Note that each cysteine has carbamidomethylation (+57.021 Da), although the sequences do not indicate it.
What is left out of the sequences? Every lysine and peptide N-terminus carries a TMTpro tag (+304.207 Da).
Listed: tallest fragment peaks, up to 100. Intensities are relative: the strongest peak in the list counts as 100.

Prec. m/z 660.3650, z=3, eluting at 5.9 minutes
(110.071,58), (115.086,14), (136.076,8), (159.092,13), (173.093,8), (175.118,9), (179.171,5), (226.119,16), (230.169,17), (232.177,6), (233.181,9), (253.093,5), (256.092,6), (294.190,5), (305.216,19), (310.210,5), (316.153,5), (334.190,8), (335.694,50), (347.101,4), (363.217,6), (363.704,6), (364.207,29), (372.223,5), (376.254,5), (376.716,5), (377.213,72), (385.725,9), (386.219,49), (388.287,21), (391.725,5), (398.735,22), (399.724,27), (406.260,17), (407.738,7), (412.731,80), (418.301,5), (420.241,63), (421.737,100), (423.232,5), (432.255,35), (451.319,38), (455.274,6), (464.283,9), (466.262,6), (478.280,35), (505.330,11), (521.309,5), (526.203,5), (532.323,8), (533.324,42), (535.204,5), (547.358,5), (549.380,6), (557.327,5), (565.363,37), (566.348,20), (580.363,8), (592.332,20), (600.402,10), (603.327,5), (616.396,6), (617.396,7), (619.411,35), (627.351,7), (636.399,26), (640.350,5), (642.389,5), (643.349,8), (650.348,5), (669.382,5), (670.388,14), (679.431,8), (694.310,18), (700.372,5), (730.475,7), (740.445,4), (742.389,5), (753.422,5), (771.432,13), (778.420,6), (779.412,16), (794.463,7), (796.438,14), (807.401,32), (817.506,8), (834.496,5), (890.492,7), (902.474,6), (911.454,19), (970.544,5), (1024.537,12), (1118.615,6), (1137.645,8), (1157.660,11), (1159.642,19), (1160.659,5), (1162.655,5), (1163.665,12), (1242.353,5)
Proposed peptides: {"DIHTALLDCANK": "secure, 99%"}
Calculated monoisotopic mass: 1978.0803 Da
Share of listed intensity explained: 54%
Cleavages seen: 11 of 11
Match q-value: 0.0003
Source protein: Mediator of RNA polymerase II transcription subunit 29 (MED29, Q9NX70)
Residues: 173-184
Order not fixed by the main ion series: none
Interpreted peaks:
immonium H: 110.071
internal TA: 173.093
tag ion: 305.216
b3^2: 335.694
internal DCA: 347.101
b4-H2O^2: 377.213
b4^2: 386.219
b5-H2O^2: 412.731
b1: 420.241
b5^2: 421.737
internal IHTA: 423.232
y1: 451.319
b6^2: 478.280
a2: 505.330
b2: 533.324
y2: 565.363
b8^2: 592.332
y3: 636.399
a3: 642.389
b3: 670.388
b4-H2O: 753.422
b4: 771.432
y4-H2O: 778.420
y4-NH3: 779.412
y4: 796.438
y5: 911.454
y6: 1024.537

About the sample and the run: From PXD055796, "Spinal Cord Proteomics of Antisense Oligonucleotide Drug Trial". The sample material stems from Homo sapiens. Sample conditions: run type: fraction series; material: spinal cord tissue; extract: high-pH reversed-phase peptide fraction; fraction: 87. Proteolysis: trypsin. Recorded with HCD fragmentation (instrument: Orbitrap Astral).